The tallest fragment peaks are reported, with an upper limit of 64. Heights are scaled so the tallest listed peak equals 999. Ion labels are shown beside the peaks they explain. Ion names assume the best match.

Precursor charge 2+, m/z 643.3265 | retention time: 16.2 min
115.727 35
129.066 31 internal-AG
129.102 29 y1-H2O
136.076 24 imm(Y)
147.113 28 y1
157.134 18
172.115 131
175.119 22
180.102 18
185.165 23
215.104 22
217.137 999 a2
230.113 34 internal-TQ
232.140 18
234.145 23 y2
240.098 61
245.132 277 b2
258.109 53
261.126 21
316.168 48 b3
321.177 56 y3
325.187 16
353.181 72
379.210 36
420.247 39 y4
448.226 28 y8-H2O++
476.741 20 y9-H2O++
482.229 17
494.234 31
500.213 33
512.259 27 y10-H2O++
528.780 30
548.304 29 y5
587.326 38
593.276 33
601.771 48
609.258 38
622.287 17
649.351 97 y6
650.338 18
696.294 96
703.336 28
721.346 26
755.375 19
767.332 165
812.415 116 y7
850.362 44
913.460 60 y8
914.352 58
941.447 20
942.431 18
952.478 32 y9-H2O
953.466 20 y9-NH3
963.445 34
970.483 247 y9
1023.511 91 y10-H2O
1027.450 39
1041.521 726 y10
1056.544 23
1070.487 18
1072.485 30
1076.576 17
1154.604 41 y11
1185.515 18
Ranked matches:
* MIAGTYTQVSSK: 99%
PTMs: none
Formula: C55H92N14O19S
Calculated monoisotopic mass: 1284.6384 Da
Intensity explained: 68%
Bond coverage: 11 of 11
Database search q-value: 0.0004
Observed mass: 1284.638 Da
Termini: one end was not made by the enzyme
Order not fixed by the main ion series: none

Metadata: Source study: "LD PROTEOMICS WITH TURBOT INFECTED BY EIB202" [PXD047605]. The sample was taken from Scophthalmus maximus. Experimental condition: material: liver lipid droplets; time: 48 hours post-injection; treatment: PBS injection (control). The peptides result from digestion with trypsin. Fragmentation by HCD; spectra measured on Q Exactive HF.